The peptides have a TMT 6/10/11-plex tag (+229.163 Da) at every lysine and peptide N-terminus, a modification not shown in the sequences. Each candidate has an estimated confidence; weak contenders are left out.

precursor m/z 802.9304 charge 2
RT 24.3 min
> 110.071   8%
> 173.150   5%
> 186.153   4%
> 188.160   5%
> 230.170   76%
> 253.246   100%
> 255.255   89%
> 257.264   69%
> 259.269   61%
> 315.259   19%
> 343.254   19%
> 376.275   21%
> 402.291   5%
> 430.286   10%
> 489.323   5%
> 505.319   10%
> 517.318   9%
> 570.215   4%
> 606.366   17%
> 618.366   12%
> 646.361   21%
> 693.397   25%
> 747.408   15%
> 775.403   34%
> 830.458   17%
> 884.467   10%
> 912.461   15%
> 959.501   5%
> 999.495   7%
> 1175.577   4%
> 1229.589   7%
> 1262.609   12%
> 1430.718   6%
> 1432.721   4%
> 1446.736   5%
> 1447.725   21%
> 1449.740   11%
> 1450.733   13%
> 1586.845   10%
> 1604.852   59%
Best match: LSSEEHSTEK
Estimated confidence: firm
Chemical formula: C62[13C]8H115N15[15N]2O25
Calculated monoisotopic mass: 1603.8459 Da
Precursor mass error: +0.2 ppm
Share of listed intensity explained: 52%
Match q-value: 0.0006
Source protein: Cupin type-1 domain-containing protein (KIW84_024656, A0A9D5BCZ9)
Organism: Pisum sativum
Order not shown by the fragments: none
Identified fragments:
> 110.071   8% (H immonium)
> 173.150   5% (n/a)
> 186.153   4% (n/a)
> 188.160   5% (n/a)
> 230.170   76% (tag ion)
> 253.246   100% (n/a)
> 255.255   89% (n/a)
> 257.264   69% (n/a)
> 259.269   61% (n/a)
> 315.259   19% (a1)
> 343.254   19% (b1)
> 376.275   21% (y1)
> 402.291   5% (a2)
> 430.286   10% (b2)
> 489.323   5% (a3)
> 505.319   10% (y2)
> 517.318   9% (b3)
> 570.215   4% (n/a)
> 606.366   17% (y3)
> 618.366   12% (a4)
> 646.361   21% (b4)
> 693.397   25% (y4)
> 747.408   15% (a5)
> 775.403   34% (b5)
> 830.458   17% (y5)
> 884.467   10% (a6)
> 912.461   15% (b6)
> 959.501   5% (y6)
> 999.495   7% (b7)
> 1175.577   4% (y8)
> 1229.589   7% (b9)
> 1262.609   12% (y9)
> 1430.718   6% (n/a)
> 1432.721   4% (n/a)
> 1446.736   5% (n/a)
> 1447.725   21% (n/a)
> 1449.740   11% (n/a)
> 1450.733   13% (n/a)
> 1586.845   10% (n/a)
> 1604.852   59% (prec)

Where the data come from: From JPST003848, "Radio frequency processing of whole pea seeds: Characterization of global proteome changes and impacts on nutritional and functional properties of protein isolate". Sample source (organism): Lathyrus oleraceus subsp. oleraceus. Conditions of this sample: material: seed protein isolate. Peptides were generated by digestion with trypsin. Instrument = Q Exactive.